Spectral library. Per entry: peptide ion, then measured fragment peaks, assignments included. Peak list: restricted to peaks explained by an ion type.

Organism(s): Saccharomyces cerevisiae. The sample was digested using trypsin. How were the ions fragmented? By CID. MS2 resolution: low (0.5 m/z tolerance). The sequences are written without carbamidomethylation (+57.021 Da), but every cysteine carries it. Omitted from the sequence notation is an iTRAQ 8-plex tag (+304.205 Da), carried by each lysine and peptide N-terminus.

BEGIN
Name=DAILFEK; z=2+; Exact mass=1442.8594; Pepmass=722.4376
n|M/Z|Relative intensity|ion
1|451.2|100.0|y1
2|604.3|46.7|b3
3|840.4|44.8|y4
4|993.6|40.5|b6
5|1024.6|38.6|y6
6|580.5|36.0|y2
7|420.2|33.8|b1
8|864.4|33.2|b5
9|452.3|16.3|y1 isotope
10|953.7|15.5|y5
END
Estimated probability: 95%

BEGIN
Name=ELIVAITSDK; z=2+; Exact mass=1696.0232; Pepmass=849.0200
n|M/Z|Relative intensity|ion
1|1037.6|100.0|y7
2|451.3|98.9|y1
3|754.3|93.6|y4
4|1246.8|75.9|b9
5|830.3|74.1|b5
6|943.5|72.9|b6
7|759.4|72.8|b4
8|938.5|72.1|y6
9|660.4|71.6|b3
10|1263.8|71.6|y9
11|1150.6|43.5|y8
12|653.1|41.3|y3
13|867.4|35.4|y5
14|547.3|35.3|b2
15|434.3|33.8|b1
16|566.4|31.6|y2
17|1044.6|28.7|b7
18|840.0|21.6|precursor-H2O++
19|1245.7|20.8|y9-H2O
END
Estimated probability: 99%

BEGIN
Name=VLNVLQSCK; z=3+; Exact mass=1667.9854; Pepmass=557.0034
n|M/Z|Relative intensity|ion
1|551.0|100.0|precursor-H2O+++
2|529.7|83.3|b7++
3|451.2|81.2|y1
4|422.1|67.1|b5++
5|413.6|52.9|y4++
6|611.4|49.2|y2
7|486.3|45.8|b6++
8|698.2|41.2|y3
9|609.7|35.8|b8++
10|520.7|34.9|b7-H2O++
11|730.4|32.5|b4
12|365.6|31.2|b4++
13|349.8|31.0|y3++
14|843.5|29.0|b5
15|971.5|21.2|b6
16|404.9|17.3|y4-H2O++
17|470.3|14.6|y5++
18|826.3|14.6|y4
19|844.4|14.5|b5 isotope
20|306.1|12.4|y2++
21|699.1|10.9|y3 isotope
END
Estimated probability: 99%

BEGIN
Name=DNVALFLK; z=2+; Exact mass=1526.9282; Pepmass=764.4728
n|M/Z|Relative intensity|ion
1|1108.6|100.0|y7
2|451.2|94.4|y1
3|711.3|91.0|y3
4|817.3|90.3|b5
5|1077.6|84.6|b7
6|964.5|74.8|b6
7|895.7|67.0|y5
8|633.2|58.5|b3
9|704.3|46.4|b4
10|564.3|41.1|y2
11|420.1|37.5|b1
12|824.5|34.9|y4
13|605.2|33.0|a3
14|534.1|28.3|b2
15|994.6|21.3|y6
END
Estimated probability: 99%

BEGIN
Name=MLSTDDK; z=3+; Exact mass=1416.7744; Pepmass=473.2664
n|M/Z|Relative intensity|ion
1|566.4|100.0|y2
2|451.2|88.9|y1
3|417.6|78.3|b5-H2O++
4|360.1|69.1|b4-H2O++
5|391.7|56.8|y4++
6|341.1|56.7|y3++
7|484.1|54.1|b6++
8|636.3|51.4|b3
9|283.6|30.0|y2++
10|681.3|26.6|y3
11|737.2|26.1|b4
12|382.6|23.1|y4-H2O++
13|452.2|20.3|y1 isotope
14|436.2|17.7|b1
15|369.3|16.2|b4++
END
Estimated probability: 99%

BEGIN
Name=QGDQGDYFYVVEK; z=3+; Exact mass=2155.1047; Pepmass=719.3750
n|M/Z|Relative intensity|ion
1|789.0|100.0|b11++
2|739.4|81.7|b10++
3|580.2|45.7|y2
4|451.3|42.7|y1
5|689.9|41.6|b9++
6|853.9|32.8|b12++
7|679.3|25.8|y3
8|608.4|17.7|b8++
9|778.5|9.0|y4
10|581.3|8.1|y2 isotope
11|1215.6|7.9|b8
12|680.4|7.6|y3 isotope
13|452.2|4.9|y1 isotope
14|534.8|4.1|b7++
15|389.8|3.6|y4++
16|941.6|3.4|y5
17|779.6|2.8|y4 isotope
18|1216.6|2.7|b8 isotope
19|1378.7|2.6|b9
20|471.2|2.6|y5++
21|661.3|2.5|y3-H2O
22|1068.4|2.5|b7
23|844.5|2.2|b12-H2O++
24|1379.6|2.0|b9 isotope
END
Estimated probability: 99%